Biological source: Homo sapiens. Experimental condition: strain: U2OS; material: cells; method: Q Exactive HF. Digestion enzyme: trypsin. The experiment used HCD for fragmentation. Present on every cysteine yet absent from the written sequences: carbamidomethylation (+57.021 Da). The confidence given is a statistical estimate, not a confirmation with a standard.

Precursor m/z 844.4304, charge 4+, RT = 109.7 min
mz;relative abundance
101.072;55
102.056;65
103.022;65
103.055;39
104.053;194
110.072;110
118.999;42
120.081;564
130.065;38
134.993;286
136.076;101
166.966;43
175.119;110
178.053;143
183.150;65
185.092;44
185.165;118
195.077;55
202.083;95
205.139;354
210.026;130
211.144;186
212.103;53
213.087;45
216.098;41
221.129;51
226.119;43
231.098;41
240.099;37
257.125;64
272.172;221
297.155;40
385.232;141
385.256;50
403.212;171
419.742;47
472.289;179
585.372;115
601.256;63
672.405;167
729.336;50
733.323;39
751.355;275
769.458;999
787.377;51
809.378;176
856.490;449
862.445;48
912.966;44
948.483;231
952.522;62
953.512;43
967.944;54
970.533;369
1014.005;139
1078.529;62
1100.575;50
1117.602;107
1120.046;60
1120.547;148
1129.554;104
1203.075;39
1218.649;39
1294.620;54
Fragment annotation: y1 +R = 175.119; y2 +P = 272.172; y3 +L = 385.256; y4 +S = 472.289; y5 +L = 585.372; y6 +S = 672.405; y7 +P = 769.458; y7++ = 385.232; y8 +S = 856.490; y9 +N = 970.533; y10 +F = 1117.602; y11 +T = 1218.649; b2 +IP = 211.144; b15++ = 862.445; b16++ +T = 912.966; b17++ +A = 948.483; b18++ +M = 1014.005; b19++ +E = 1078.529; y8-H2O++ = 419.742; y9-H2O = 952.522; y9-NH3 = 953.512; y10-NH3 = 1100.575; b20-H2O++ = 1120.046; b20-NH3++ = 1120.547; b23-NH3++ = 1294.620; a2 = 183.150; SP internal = 185.092; NS internal = 202.083; ET-H2O internal = 213.087; ET internal = 231.098; PAQ internal = 297.155; imm. Q = 101.072; imm. E = 102.056; imm. M = 104.053; imm. H = 110.072; imm. F = 120.081
Best match: IPLPPHLCRPMPAQDTAMETFNSPSLSLPR isolated at M+1, probability 90%
Elemental formula: C148H237N41O43S3 | Cleavages seen: 16 of 29 | From protein: Prickle planar cell polarity protein 3 (PRICKLE3, O43900) | Position in protein: 568-597 | Species: Homo sapiens | Measured neutral mass: 3373.692 Da (M+1 peak) | Order taken from the database: I1-P2, L3-D15